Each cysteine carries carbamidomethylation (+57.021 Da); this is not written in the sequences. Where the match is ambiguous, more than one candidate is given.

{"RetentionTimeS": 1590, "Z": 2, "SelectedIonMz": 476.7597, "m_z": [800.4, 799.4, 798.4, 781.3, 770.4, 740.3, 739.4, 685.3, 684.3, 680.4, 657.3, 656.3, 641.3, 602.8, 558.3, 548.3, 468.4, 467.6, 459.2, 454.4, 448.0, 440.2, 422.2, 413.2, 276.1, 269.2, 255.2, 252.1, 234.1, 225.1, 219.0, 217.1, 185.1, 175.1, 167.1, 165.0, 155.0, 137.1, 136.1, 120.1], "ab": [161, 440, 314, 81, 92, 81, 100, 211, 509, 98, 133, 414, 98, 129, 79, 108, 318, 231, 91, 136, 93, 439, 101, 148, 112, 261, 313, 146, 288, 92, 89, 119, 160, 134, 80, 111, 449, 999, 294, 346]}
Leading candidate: R[Label:13C(6)15N(4)]WSPFNK[Label:13C(6)15N(2)]
Chance of being right: 98%
Modifications: a heavy SILAC label on R1 and a heavy SILAC label on K7 | Formula: C32[13C]12H63N7[15N]6O10 | Calculated monoisotopic mass: 951.5046 Da | Precursor error: +0.3 ppm | Bond coverage: 3 of 6 | From protein: Multifunctional protein URA2 (URA2, P07259) | Species: Saccharomyces cerevisiae | Observed mass: 951.505 Da | Order not shown by the fragments: R1-S3, P4-F5
Fragment ions:
imm(F): 120.1
y1-H2O: 137.1
y1: 155.0
y2-NH3: 252.1
y2: 269.2
b3-H2O: 422.2
b3: 440.2
precursor-H2O^2: 467.6
b5: 684.3
b5 13C: 685.3
a6: 770.4
b6-NH3: 781.3
b6: 798.4

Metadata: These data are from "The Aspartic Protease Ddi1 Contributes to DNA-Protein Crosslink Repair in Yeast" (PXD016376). Sample origin: Saccharomyces cerevisiae. Experimental condition: material: chromatin fraction. Digest: trypsin. Run on Orbitrap Fusion, fragmented with HCD. MS2 resolution: low (0.5 m/z tolerance).